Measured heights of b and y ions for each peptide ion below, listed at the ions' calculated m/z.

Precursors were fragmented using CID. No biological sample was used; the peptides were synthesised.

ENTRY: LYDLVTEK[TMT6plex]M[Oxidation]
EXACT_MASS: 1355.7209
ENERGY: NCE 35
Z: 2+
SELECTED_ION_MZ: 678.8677
mz:277.155 int:3 "b2"
mz:377.204 int:2 "y4^2"
mz:392.182 int:19 "b3"
mz:426.739 int:1 "y5^2"
mz:483.281 int:4 "y6^2"
mz:505.266 int:14 "b4"
mz:523.311 int:43 "y2"
mz:540.794 int:9 "y7^2"
mz:596.345 int:57 "b8^2"
mz:604.334 int:45 "b5"
mz:622.326 int:6 "y8^2"
mz:652.354 int:25 "y3"
mz:705.382 int:8 "b6"
mz:753.401 int:100 "y4"
mz:834.424 int:16 "b7"
mz:852.470 int:26 "y5"
mz:965.554 int:6 "y6"
mz:1080.581 int:6 "y7"
mz:1191.682 int:11 "b8"
END

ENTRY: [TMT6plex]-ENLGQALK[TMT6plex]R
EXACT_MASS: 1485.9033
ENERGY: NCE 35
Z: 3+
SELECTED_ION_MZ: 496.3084
mz:175.119 int:16 "y1"
mz:266.692 int:2 "y2^2"
mz:323.234 int:3 "y3^2"
mz:358.753 int:5 "y4^2"
mz:359.213 int:14 "b1"
mz:422.782 int:3 "y5^2"
mz:451.293 int:9 "y6^2"
mz:473.256 int:34 "b2"
mz:507.835 int:9 "y7^2"
mz:532.377 int:2 "y2"
mz:564.856 int:53 "y8^2"
mz:586.340 int:31 "b3"
mz:643.361 int:31 "b4"
mz:645.461 int:3 "y3"
mz:656.903 int:100 "b8^2"
mz:716.498 int:3 "y4"
mz:771.420 int:16 "b5"
mz:842.457 int:16 "b6"
mz:844.557 int:2 "y5"
mz:901.578 int:3 "y6"
mz:955.541 int:5 "b7"
END

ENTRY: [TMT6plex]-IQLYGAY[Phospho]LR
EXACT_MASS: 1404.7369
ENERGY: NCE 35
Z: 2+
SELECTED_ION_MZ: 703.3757
mz:288.203 int:5 "y2"
mz:330.149 int:1 "y5^2"
mz:343.254 int:73 "b1"
mz:471.313 int:100 "b2"
mz:531.233 int:13 "y3"
mz:532.252 int:4 "y8^2"
mz:584.397 int:81 "b3"
mz:602.270 int:13 "y4"
mz:659.291 int:96 "y5"
mz:747.460 int:86 "b4"
mz:804.482 int:33 "b5"
mz:822.355 int:94 "y6"
mz:875.519 int:53 "b6"
mz:935.439 int:58 "y7"
mz:1063.497 int:2 "y8"
mz:1118.548 int:35 "b7"
mz:1231.633 int:41 "b8"
END

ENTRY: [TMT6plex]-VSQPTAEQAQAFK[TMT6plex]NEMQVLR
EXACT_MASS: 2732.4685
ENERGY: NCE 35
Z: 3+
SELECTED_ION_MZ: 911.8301
mz:288.203 int:1 "y2"
mz:329.239 int:13 "b1"
mz:387.271 int:3 "y3"
mz:388.210 int:3 "y6^2"
mz:416.271 int:11 "b2"
mz:515.330 int:4 "y4"
mz:544.329 int:36 "b3"
mz:623.861 int:3 "y8^2"
mz:641.382 int:2 "b4"
mz:646.370 int:21 "y5"
mz:697.395 int:12 "y9^2"
mz:732.913 int:9 "y10^2"
mz:742.430 int:9 "b5"
mz:775.413 int:8 "y6"
mz:796.943 int:7 "y11^2"
mz:813.467 int:14 "b6"
mz:832.461 int:15 "y12^2"
mz:889.456 int:20 "y7"
mz:896.490 int:17 "y13^2"
mz:923.017 int:5 "b13^2"
mz:942.509 int:16 "b7"
mz:961.012 int:5 "y14^2"
mz:980.039 int:13 "b14^2"
mz:996.530 int:8 "y15^2"
mz:1044.560 int:29 "b15^2"
mz:1047.054 int:4 "y16^2"
mz:1070.568 int:8 "b8"
mz:1095.581 int:100 "y17^2"
mz:1110.080 int:10 "b16^2"
mz:1141.605 int:8 "b9"
mz:1159.610 int:11 "y18^2"
mz:1174.109 int:11 "b17^2"
mz:1203.126 int:73 "y19^2"
mz:1223.644 int:17 "b18^2"
mz:1246.714 int:9 "y8"
mz:1269.664 int:5 "b10"
mz:1280.186 int:24 "b19^2"
mz:1340.701 int:4 "b11"
mz:1393.782 int:10 "y9"
mz:1464.819 int:9 "y10"
mz:1487.769 int:2 "b12"
mz:1592.878 int:5 "y11"
mz:1663.915 int:4 "y12"
mz:1791.974 int:1 "y13"
END

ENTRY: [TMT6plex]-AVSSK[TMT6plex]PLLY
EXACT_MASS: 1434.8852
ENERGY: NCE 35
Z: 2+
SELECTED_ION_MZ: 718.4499
mz:295.165 int:1 "y2"
mz:301.207 int:10 "b1"
mz:400.276 int:9 "b2"
mz:466.302 int:29 "b5^2"
mz:487.308 int:5 "b3"
mz:505.302 int:4 "y4"
mz:514.829 int:4 "b6^2"
mz:571.371 int:46 "b7^2"
mz:574.340 int:3 "b4"
mz:627.913 int:100 "b8^2"
mz:862.560 int:4 "y5"
mz:931.598 int:12 "b5"
mz:949.592 int:5 "y6"
mz:1036.624 int:14 "y7"
mz:1135.692 int:9 "y8"
END

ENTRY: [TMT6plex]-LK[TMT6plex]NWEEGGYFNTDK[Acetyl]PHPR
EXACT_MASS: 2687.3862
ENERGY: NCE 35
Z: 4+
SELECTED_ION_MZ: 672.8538
mz:205.119 int:1 "y3^2"
mz:253.645 int:8 "y4^2"
mz:272.172 int:21 "y2"
mz:338.698 int:15 "y5^2"
mz:343.254 int:2 "b1"
mz:350.760 int:2 "b2^2"
mz:396.212 int:2 "y6^2"
mz:407.781 int:3 "b3^2"
mz:409.231 int:8 "y3"
mz:446.735 int:5 "y7^2"
mz:458.558 int:2 "y11^3"
mz:477.565 int:3 "y12^3"
mz:500.821 int:7 "b4^2"
mz:503.757 int:6 "y8^2"
mz:506.283 int:75 "y4"
mz:520.579 int:2 "y13^3"
mz:563.594 int:2 "y14^3"
mz:565.342 int:18 "b5^2"
mz:577.291 int:8 "y9^2"
mz:625.620 int:2 "y15^3"
mz:629.863 int:15 "b6^2"
mz:658.374 int:20 "b7^2"
mz:663.634 int:4 "y16^3"
mz:676.389 int:8 "y5"
mz:686.885 int:53 "b8^2"
mz:700.512 int:4 "b2"
mz:715.844 int:4 "y12^2"
mz:728.377 int:3 "b14^3"
mz:760.728 int:1 "b15^3"
mz:768.417 int:100 "b9^2"
mz:780.365 int:3 "y13^2"
mz:782.720 int:1 "y17^3"
mz:791.416 int:34 "y6"
mz:806.415 int:63 "b16^3"
mz:814.555 int:3 "b3"
mz:838.765 int:7 "b17^3"
mz:841.951 int:60 "b10^2"
mz:844.887 int:17 "y14^2"
mz:892.464 int:13 "y7"
mz:898.972 int:45 "b11^2"
mz:949.496 int:8 "b12^2"
mz:1000.634 int:1 "b4"
mz:1006.506 int:54 "y8"
mz:1092.062 int:29 "b14^2"
mz:1129.677 int:1 "b5"
mz:1153.575 int:2 "y9"
mz:1258.720 int:1 "b6"
END

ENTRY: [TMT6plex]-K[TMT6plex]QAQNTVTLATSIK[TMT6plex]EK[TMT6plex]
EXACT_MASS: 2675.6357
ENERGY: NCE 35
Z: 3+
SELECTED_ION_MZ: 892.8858
mz:358.247 int:2 "b2^2"
mz:376.276 int:27 "y1"
mz:393.766 int:4 "b3^2"
mz:431.792 int:3 "y3^2"
mz:457.795 int:4 "b4^2"
mz:488.334 int:4 "y4^2"
mz:505.318 int:11 "y2"
mz:514.816 int:15 "b5^2"
mz:531.850 int:9 "y5^2"
mz:565.340 int:50 "b6^2"
mz:582.374 int:13 "y6^2"
mz:587.428 int:16 "b1"
mz:614.874 int:29 "b7^2"
mz:617.892 int:9 "y7^2"
mz:665.398 int:41 "b8^2"
mz:674.434 int:17 "y8^2"
mz:715.487 int:9 "b2"
mz:721.940 int:29 "b9^2"
mz:724.958 int:11 "y9^2"
mz:757.459 int:49 "b10^2"
mz:774.492 int:5 "y10^2"
mz:786.524 int:12 "b3"
mz:807.983 int:14 "b11^2"
mz:825.016 int:7 "y11^2"
mz:851.499 int:9 "b12^2"
mz:862.576 int:100 "y3"
mz:882.038 int:2 "y12^2"
mz:908.041 int:2 "b13^2"
mz:914.582 int:8 "b4"
mz:946.067 int:4 "y13^2"
mz:975.660 int:20 "y4"
mz:981.585 int:7 "y14^2"
mz:1028.625 int:12 "b5"
mz:1045.615 int:10 "y15^2"
mz:1062.692 int:32 "y5"
mz:1086.670 int:32 "b14^2"
mz:1129.673 int:8 "b6"
mz:1151.191 int:41 "b15^2"
mz:1163.740 int:36 "y6"
mz:1228.741 int:9 "b7"
mz:1234.777 int:29 "y7"
mz:1329.789 int:6 "b8"
mz:1347.861 int:9 "y8"
mz:1442.873 int:5 "b9"
mz:1448.909 int:15 "y9"
mz:1513.910 int:7 "b10"
mz:1547.977 int:2 "y10"
mz:1614.958 int:2 "b11"
mz:1649.025 int:1 "y11"
mz:1815.074 int:2 "b13"
END